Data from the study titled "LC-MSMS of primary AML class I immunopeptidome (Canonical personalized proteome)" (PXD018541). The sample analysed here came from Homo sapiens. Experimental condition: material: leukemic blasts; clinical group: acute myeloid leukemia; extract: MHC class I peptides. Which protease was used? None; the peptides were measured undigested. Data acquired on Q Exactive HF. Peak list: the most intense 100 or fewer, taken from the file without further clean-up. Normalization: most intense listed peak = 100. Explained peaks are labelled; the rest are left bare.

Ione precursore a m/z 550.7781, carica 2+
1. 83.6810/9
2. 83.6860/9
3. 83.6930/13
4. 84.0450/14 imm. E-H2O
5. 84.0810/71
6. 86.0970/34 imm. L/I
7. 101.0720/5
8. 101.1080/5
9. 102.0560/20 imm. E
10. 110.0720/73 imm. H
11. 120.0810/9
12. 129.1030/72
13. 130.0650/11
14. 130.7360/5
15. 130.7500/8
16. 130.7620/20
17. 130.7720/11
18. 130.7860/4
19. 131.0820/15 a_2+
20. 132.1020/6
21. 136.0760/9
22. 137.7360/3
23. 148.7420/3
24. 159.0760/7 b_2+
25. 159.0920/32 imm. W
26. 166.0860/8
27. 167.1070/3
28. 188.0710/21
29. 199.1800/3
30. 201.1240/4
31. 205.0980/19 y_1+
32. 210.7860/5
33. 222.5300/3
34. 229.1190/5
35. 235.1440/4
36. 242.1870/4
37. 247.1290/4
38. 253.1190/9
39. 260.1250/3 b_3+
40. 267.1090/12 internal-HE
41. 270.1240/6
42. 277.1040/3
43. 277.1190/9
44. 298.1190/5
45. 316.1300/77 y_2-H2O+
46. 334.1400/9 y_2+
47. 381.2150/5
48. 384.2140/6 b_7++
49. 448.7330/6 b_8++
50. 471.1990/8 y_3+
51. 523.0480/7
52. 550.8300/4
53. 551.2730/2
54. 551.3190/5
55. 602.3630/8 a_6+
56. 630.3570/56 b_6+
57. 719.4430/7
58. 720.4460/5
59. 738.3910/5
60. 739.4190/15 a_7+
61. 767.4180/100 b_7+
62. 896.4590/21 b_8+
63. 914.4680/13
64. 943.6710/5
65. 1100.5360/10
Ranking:
  SATRTLHEW (0.99)
Modified residues: none
Elemental formula: C48H73N15O15
Precursor mass error: +0.5 ppm
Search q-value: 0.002
Organism: Homo sapiens
Neutral mass: 1099.542 Da